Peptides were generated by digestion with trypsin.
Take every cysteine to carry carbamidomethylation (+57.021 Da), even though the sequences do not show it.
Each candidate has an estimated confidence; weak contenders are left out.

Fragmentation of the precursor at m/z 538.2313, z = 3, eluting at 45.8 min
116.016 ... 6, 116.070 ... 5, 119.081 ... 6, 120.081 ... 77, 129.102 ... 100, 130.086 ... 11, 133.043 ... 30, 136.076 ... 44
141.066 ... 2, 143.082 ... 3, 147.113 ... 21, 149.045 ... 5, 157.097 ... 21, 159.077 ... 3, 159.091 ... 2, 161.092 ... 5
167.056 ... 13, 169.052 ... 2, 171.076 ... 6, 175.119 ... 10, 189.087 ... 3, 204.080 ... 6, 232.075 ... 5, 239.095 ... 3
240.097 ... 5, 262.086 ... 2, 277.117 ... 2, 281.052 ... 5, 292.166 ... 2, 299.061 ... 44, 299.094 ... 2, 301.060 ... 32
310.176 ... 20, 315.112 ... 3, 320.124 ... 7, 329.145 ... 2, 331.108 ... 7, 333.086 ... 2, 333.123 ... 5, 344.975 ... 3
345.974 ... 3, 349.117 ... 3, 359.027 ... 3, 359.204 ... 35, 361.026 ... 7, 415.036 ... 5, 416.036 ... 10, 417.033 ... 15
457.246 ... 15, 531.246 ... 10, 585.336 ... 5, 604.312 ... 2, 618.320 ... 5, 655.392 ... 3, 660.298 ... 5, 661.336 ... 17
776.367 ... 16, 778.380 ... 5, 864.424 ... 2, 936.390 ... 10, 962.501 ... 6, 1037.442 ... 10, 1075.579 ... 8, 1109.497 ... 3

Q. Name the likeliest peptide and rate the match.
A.
#1 GVSTCATCDGFFYK (confident)

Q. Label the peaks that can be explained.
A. {"y1 +K": 147.113, "y2 +Y": 310.176, "y3 +F": 457.246, "y4 +F": 604.312, "y5 +G": 661.336, "y6 +D": 776.367, "y7 +C": 936.390, "y8 +T": 1037.442, "b2 +GV": 157.097, "y1-NH3": 130.086, "y2-H2O": 292.166, "a2": 129.102, "int. ST-CO": 161.092, "int. ST-H2O": 171.076, "int. ST": 189.087, "int. CA-CO": 204.080, "int. CA": 232.075, "int. TC": 262.086, "int. TCA-H2O": 315.112, "int. DGF": 320.124, "int. STC-H2O": 331.108, "int. CDG": 333.086, "int. TCA": 333.123, "int. STC": 349.117, "imm(F)": 120.081, "imm(C(cam))": 133.043, "imm(Y)": 136.076}